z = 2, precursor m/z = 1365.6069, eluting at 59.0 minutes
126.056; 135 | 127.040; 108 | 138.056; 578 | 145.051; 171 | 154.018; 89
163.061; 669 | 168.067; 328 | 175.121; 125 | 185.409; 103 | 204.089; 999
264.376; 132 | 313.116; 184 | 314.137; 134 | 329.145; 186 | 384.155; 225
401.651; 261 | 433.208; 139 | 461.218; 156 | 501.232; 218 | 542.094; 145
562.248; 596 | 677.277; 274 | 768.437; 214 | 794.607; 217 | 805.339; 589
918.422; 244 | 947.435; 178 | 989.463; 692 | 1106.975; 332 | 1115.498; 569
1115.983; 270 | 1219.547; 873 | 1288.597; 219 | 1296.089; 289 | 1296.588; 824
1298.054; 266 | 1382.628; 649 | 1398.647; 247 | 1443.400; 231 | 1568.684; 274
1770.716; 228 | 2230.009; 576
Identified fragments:
175.121 → y1 +R
433.208 → y3 +EE
562.248 → y4 +E
677.277 → y5 +D
805.339 → y6 +Q
918.422 → y7 +L
989.463 → y8 +A
1219.547 → y10 +TE
1382.628 → y11 +Y
1568.684 → y12 +W
2230.009 → y18
1115.498 → y18^2
329.145 → b3 +VND
501.232 → b5 +TA
1106.975 → y18-NH3^2
314.137 → int. PSE
Plausible peptides:
1. VNDTAPSEFSNWYTEALQDEEER (prob. 0.99)
PTMs: none
Elemental formula: C117H168N30O46
Theoretical neutral mass: 2729.1729 Da
Mass error: +9.6 ppm
Intensity explained: 46%
Precursor neutral mass: 2729.199 Da

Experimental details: Species: Homo sapiens. Digested with trypsin. The peptide ions were fragmented by HCD.